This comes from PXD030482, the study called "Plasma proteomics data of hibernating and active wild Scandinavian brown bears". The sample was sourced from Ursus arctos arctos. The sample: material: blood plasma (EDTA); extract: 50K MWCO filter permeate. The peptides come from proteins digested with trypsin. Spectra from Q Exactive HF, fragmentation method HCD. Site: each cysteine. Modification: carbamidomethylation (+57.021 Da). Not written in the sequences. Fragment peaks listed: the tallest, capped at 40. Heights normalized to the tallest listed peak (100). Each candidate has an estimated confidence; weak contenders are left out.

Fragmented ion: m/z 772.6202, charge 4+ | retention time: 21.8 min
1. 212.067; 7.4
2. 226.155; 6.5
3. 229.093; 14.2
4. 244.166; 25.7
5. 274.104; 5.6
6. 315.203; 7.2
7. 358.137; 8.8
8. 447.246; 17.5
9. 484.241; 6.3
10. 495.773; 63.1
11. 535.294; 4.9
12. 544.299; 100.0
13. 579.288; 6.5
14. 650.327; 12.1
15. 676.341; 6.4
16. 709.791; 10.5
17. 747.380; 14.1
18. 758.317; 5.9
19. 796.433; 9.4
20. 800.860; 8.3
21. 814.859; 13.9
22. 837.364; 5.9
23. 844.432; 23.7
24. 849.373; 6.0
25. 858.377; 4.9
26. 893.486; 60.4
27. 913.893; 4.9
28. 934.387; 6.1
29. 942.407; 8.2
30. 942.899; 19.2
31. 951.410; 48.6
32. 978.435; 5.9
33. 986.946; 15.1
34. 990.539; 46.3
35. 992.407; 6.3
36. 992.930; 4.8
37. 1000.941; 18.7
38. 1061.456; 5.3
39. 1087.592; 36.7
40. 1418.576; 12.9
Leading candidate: NNEGTYYTSHHNPLSEGVPPPSASHVAPK (highly likely)
Mods: none; Elemental formula: C135H199N39O45; Monoisotopic mass: 3086.4482 Da; Bond coverage: 13 of 28; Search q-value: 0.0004; Precursor neutral mass: 3086.452 Da; Residues whose order the peaks leave open: G4-N12, E16-G17, S22-V26, P28-K29
Identified fragments: 212.067 = b2-NH3 | 226.155 = y2-H2O | 229.093 = b2 | 244.166 = y2 | 274.104 = internal-SEG | 315.203 = y3 | 358.137 = b3 | 447.246 = y9++ | 484.241 = internal-PLSEG | 495.773 = y10++ | 535.294 = y11-H2O++ | 544.299 = y11++ | 579.288 = internal-PSASHV | 709.791 = b12++ | 758.317 = b13++ | 796.433 = y8 | 814.859 = b14++ | 849.373 = b15-H2O++ | 858.377 = b15++ | 893.486 = y9 | 913.893 = b16-H2O++ | 942.407 = b17-H2O++ | 942.899 = b17-NH3++ | 951.410 = b17++ | 990.539 = y10 | 1000.941 = b18++ | 1087.592 = y11 | 1418.576 = b12